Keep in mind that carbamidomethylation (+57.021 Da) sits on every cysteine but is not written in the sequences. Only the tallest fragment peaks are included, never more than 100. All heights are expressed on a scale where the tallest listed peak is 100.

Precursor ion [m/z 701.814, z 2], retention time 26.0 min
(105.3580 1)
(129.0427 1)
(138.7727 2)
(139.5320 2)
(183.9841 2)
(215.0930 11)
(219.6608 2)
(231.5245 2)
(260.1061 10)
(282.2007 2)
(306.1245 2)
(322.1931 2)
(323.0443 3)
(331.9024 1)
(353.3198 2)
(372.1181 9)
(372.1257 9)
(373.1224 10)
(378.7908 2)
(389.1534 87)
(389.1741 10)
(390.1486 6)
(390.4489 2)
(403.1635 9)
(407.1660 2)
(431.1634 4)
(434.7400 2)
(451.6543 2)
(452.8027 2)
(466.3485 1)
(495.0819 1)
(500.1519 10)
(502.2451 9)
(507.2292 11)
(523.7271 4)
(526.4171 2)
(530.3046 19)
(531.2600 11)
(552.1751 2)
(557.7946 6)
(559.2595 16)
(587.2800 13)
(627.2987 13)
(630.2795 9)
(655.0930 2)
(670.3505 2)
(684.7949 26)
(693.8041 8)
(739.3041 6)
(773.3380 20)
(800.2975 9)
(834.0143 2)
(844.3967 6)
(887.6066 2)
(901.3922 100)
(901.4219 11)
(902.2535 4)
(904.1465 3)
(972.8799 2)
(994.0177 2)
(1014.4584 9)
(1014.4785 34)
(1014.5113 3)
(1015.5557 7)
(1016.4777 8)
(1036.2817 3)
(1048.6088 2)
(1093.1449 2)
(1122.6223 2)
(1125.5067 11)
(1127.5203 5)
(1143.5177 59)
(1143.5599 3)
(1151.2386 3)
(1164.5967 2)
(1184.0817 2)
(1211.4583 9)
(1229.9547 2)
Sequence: CVELGAY(ph)GQAVR
Probability correct: 99%
Runners-up: -
PTMs: phosphorylation on Y7; Molecular formula: C56H92N17O21PS; Matched intensity: 54%; Neutral mass: 1401.613 Da; Order not fixed by the main ion series: C1-V2, G8-R12
Fragment annotation:
* 530.3046 = y5
* 773.3380 = y6 +Y(ph)
* 901.3922 = y8 +GA
* 1014.4785 = y9 +L
* 1143.5177 = y10 +E
* 260.1061 = b2 +CV
* 389.1534 = b3 +E
* 559.2595 = b5 +LG
* 1125.5067 = y10-H2O
* 531.2600 = a5
* 500.1519 = int AY(ph)GQ

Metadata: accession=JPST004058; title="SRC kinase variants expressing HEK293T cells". The specimen is from Homo sapiens. Experimental condition: strain: HEK293T; material: cell lysate; extract: TiO2 phosphopeptide enrichment. Cleaved with trypsin.